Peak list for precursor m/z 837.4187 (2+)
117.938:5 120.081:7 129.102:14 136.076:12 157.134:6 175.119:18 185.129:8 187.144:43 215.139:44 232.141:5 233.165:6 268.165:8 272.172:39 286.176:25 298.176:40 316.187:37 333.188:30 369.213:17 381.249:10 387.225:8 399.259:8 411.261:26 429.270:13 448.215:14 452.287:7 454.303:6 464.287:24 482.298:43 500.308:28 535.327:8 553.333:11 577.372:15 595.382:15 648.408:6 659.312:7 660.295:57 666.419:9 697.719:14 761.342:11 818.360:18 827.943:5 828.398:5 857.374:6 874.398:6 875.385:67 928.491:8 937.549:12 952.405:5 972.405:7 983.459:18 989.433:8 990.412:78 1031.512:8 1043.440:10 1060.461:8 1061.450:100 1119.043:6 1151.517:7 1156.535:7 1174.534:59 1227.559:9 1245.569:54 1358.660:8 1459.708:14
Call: TITIALADGGTPDN[+0.9840]TGR 0.99
Chemical formula: C69H116N20O28; Intensity explained: 74%; Cleavages seen: 14 of 16; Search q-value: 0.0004; Protein match: Alanine--tRNA ligase, cytoplasmic (AlaRS, Q9VLM8); Location: 303-319; Protein's organism: Drosophila melanogaster; Measured neutral mass: 1672.823 Da; Order not shown by the fragments: T1-I2, P12-D13
Peak labels:
117.938 5 ?
120.081 7 ?
129.102 14 ?
136.076 12 ?
157.134 6 int. IA-CO
175.119 18 y1
185.129 8 int. IA
187.144 43 a2
215.139 44 b2
232.141 5 y2
233.165 6 ?
268.165 8 int. TIA-H2O
272.172 39 ?
286.176 25 int. TIA
298.176 40 b3-H2O
316.187 37 b3
333.188 30 y3
369.213 17 ?
381.249 10 ?
387.225 8 ?
399.259 8 int. ITIA
411.261 26 b4-H2O
429.270 13 b4
448.215 14 y4
452.287 7 ?
454.303 6 ?
464.287 24 ?
482.298 43 b5-H2O
500.308 28 b5
535.327 8 ?
553.333 11 ?
577.372 15 ?
595.382 15 b6-H2O
648.408 6 ?
659.312 7 ?
660.295 57 y6
666.419 9 b7-H2O
697.719 14 ?
761.342 11 y7
818.360 18 y8
827.943 5 ?
828.398 5 ?
857.374 6 y9-H2O
874.398 6 ?
875.385 67 y9
928.491 8 ?
937.549 12 ?
952.405 5 ?
972.405 7 y10-H2O
983.459 18 ?
989.433 8 ?
990.412 78 y10
1031.512 8 ?
1043.440 10 y11-H2O
1060.461 8 ?
1061.450 100 y11
1119.043 6 ?
1151.517 7 ?
1156.535 7 ?
1174.534 59 y12
1227.559 9 y13-H2O
1245.569 54 y13
1358.660 8 y14
1459.708 14 y15

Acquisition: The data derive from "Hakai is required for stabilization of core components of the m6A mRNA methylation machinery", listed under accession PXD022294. The specimen is from Drosophila melanogaster. Recorded for this sample: strain: S2R+; material: cells; genotype: control knockdown (lacZ dsRNA). Enzyme used for proteolysis: trypsin. Spectra were recorded on Q Exactive Plus using HCD fragmentation.